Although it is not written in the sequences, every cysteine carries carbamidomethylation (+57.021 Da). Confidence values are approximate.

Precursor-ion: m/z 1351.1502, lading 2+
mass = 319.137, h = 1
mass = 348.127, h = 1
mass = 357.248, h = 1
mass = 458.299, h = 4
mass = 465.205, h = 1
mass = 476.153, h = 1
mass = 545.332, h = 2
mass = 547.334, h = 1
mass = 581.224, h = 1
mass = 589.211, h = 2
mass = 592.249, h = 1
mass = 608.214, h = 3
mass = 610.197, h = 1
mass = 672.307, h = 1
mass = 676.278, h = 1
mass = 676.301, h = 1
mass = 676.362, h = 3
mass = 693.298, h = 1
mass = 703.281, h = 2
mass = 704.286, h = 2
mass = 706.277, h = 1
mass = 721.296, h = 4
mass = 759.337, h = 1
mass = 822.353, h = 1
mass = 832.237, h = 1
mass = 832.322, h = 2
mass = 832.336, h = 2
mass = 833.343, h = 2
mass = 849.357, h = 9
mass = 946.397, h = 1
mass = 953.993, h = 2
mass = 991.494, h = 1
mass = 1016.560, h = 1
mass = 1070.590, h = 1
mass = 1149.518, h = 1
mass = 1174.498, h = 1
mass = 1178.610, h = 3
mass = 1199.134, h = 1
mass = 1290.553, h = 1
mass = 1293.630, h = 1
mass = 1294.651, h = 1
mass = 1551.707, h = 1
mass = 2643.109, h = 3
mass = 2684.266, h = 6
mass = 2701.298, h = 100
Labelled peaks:
458.299: y4
545.332: y5 +S
676.362: y6 +M
1178.610: y10
1293.630: y11 +D
608.214: b5
721.296: b6 +I
849.357: b7 +Q
946.397: b8 +P
703.281: b6-H2O
832.336: b7-NH3
693.298: a6
2701.298: parent
Possible peptides:
* CEGNFIQPTFITDYPIEMSPLTK: strong
Elemental formula: C122H185N27O38S2 | Calculated monoisotopic mass: 2700.2815 Da | Error: +1.6 ppm | Intensity explained: 73% | Cleavages seen: 9 of 22 | Protein's organism: Chryseobacterium nematophagum

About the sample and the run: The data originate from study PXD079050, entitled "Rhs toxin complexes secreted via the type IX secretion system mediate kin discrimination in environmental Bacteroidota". This sample is of Chryseobacterium nematophagum origin. Conditions of this sample: material: culture supernatant (secreted proteins); time: overnight culture; extract: TCA precipitation. For digestion, trypsin was used. Instrument | timsTOF HT.